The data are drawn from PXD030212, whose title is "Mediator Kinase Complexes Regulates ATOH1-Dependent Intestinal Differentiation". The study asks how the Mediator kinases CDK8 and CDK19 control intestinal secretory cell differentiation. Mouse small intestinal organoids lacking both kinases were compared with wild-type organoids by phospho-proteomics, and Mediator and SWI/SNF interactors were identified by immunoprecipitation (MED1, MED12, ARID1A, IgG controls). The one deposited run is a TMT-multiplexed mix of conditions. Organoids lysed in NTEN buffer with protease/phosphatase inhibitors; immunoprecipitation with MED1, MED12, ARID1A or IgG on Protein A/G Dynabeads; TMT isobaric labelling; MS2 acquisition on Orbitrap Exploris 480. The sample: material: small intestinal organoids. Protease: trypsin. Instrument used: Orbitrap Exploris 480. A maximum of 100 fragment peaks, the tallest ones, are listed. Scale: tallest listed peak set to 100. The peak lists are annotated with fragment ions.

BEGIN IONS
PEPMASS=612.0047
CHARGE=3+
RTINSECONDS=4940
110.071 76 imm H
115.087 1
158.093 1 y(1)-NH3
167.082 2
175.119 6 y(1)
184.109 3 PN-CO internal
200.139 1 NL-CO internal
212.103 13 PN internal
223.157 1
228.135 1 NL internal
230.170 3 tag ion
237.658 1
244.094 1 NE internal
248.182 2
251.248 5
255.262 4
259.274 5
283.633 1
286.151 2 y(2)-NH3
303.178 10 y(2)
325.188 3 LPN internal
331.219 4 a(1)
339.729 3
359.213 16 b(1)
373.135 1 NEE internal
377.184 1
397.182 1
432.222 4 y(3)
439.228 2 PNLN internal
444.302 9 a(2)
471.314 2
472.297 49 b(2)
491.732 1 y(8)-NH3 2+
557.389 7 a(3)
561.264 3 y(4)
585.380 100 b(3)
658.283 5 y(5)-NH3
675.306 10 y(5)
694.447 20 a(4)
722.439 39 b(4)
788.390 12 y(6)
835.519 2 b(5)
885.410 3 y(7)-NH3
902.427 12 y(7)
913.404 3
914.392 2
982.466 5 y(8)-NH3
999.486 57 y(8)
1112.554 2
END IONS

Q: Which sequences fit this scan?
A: [TMT6plex]-EILHLPNLNEEQR - 99%

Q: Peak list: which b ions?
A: b1, b2, b3, b4 and b5.

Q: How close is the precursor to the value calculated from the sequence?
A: That is an error of -1.4 ppm, since the calculated m/z is 612.0055.